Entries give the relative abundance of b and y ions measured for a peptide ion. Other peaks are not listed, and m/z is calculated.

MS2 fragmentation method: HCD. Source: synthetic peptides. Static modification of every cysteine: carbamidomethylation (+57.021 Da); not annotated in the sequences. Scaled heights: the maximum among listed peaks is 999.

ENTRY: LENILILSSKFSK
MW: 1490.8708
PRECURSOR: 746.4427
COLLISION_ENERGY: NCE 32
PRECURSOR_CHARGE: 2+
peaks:
> 147.113 120 y1
> 234.145 100 y2
> 243.134 280 b2
> 357.177 999 b3
> 381.213 160 y3
> 470.261 380 b4
> 509.308 60 y4
> 511.816 40 y9(2+)
> 583.345 240 b5
> 596.340 160 y5
> 625.379 90 y11(2+)
> 683.372 450 y6
> 696.429 70 b6
> 796.456 709 y7
> 909.540 769 y8
> 1022.624 859 y9
> 1135.708 100 y10
> 1249.751 190 y11

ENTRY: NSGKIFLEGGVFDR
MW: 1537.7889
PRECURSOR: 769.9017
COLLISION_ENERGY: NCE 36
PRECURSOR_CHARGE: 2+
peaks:
> 175.119 310 y1
> 202.082 180 b2
> 259.104 80 b3
> 290.146 20 y2
> 387.199 90 b4
> 437.214 30 y3
> 500.283 190 b5
> 536.283 20 y4
> 593.304 50 y5
> 647.351 60 b6
> 650.326 380 y6
> 779.368 330 y7
> 892.452 410 y8
> 1039.521 999 y9
> 1152.605 549 y10
> 1280.700 40 y11
> 1337.721 40 y12

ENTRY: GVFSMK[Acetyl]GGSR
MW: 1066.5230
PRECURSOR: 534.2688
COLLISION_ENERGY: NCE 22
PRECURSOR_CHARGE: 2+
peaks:
> 157.097 100 b2
> 175.119 10 y1
> 262.151 20 y2
> 304.166 130 b3
> 319.172 30 y3
> 339.174 30 y6(2+)
> 376.194 240 y4
> 382.690 50 y7(2+)
> 391.198 50 b4
> 447.213 80 b9(2+)
> 456.224 999 y8(2+)
> 505.758 20 y9(2+)
> 522.238 30 b5
> 546.299 230 y5
> 677.340 170 y6
> 692.344 70 b6
> 749.365 20 b7
> 764.372 420 y7
> 806.387 10 b8
> 893.419 20 b9
> 911.440 280 y8

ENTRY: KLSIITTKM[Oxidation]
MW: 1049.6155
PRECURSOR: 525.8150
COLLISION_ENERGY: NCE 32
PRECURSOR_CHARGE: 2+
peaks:
> 166.053 714 y1
> 242.186 309 b2
> 294.148 500 y2
> 329.218 71 b3
> 395.196 405 y3
> 442.302 167 b4
> 496.244 595 y4
> 555.386 167 b5
> 609.328 428 y5
> 656.434 95 b6
> 722.412 167 y6
> 757.482 214 b7
> 809.444 999 y7
> 885.577 214 b8
> 922.528 357 y8

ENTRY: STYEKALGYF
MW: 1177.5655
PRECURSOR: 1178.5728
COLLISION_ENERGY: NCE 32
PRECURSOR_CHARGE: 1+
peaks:
> 189.087 80 b2
> 352.150 190 b3
> 481.193 390 b4
> 609.288 180 b5
> 680.325 999 b6
> 698.387 170 y6
> 793.409 270 b7
> 827.430 40 y7
> 850.430 80 b8
> 990.493 50 y8
> 1013.494 70 b9

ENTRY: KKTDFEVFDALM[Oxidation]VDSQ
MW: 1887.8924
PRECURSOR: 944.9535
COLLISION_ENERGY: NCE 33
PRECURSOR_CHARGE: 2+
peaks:
> 147.076 899 y1
> 234.108 999 y2
> 257.197 210 b2
> 349.135 240 y3
> 358.245 50 b3
> 448.204 220 y4
> 473.272 190 b4
> 498.263 30 b8(2+)
> 555.777 110 b9(2+)
> 591.295 290 b10(2+)
> 595.239 170 y5
> 620.340 170 b5
> 647.838 290 b11(2+)
> 708.323 70 y6
> 721.355 350 b12(2+)
> 749.383 360 b6
> 770.889 70 b13(2+)
> 779.360 30 y7
> 828.403 140 b14(2+)
> 848.451 509 b7
> 871.919 50 b15(2+)
> 995.520 210 b8
> 1041.456 20 y9
> 1110.547 230 b9
> 1181.584 270 b10
> 1294.668 320 b11
> 1441.703 60 b12

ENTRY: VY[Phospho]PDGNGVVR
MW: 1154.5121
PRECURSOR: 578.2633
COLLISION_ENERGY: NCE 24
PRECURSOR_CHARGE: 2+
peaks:
> 175.119 20 y1
> 343.105 779 b2
> 407.214 220 y8(2+)
> 430.277 10 y4
> 528.729 130 y9(2+)
> 555.185 10 b4
> 601.342 60 y6
> 716.369 20 y7
> 813.421 999 y8
> 1056.451 20 y9